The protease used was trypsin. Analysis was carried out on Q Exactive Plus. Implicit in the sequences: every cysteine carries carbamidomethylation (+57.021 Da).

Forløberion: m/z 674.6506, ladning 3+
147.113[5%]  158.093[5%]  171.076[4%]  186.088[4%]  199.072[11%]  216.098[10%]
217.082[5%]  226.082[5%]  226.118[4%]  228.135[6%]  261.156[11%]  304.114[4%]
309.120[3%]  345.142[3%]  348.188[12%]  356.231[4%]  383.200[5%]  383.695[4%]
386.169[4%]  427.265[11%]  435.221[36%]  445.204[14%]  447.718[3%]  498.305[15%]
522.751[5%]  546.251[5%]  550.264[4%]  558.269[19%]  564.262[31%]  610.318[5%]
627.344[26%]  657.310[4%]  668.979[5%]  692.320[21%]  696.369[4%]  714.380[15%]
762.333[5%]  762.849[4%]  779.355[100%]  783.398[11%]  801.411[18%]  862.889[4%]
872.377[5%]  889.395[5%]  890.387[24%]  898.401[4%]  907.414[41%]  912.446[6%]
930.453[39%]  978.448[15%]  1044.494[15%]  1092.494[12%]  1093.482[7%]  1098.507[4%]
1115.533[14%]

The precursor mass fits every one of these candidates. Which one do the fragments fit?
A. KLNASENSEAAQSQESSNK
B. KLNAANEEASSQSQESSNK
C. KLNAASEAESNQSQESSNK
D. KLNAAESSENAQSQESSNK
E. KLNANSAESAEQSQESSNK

KLNAAESSENAQSQESSNK, labeled D.

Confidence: firm, 99%
Identified fragments: 147.113: y(1), 158.093: int. NA-CO, 186.088: int. NA, 199.072: int. ES-H2O, 216.098: int. QS, 217.082: int. ES, 228.135: int. LN, 261.156: y(2), 304.114: int. ESS, 345.142: int. SQE, 348.188: y(3), 356.231: b(3), 386.169: int. NAAE, 427.265: b(4), 435.221: y(4), 445.204: y(8)-H2O++, 498.305: b(5), 522.751: b(10)++, 546.251: y(5)-H2O, 558.269: b(11)++, 564.262: y(5), 610.318: b(6)-NH3, 627.344: b(6), 657.310: b(13)-NH3++, 668.979: precursor-NH3+++, 692.320: y(6), 696.369: b(7)-H2O, 714.380: b(7), 762.333: y(7)-NH3, 779.355: y(7), 783.398: b(8)-H2O, 801.411: b(8), 889.395: y(8)-H2O, 890.387: y(8)-NH3, 907.414: y(8), 912.446: b(9)-H2O, 930.453: b(9), 978.448: y(9), 1044.494: b(10), 1092.494: y(10), 1098.507: b(11)-NH3, 1115.533: b(11)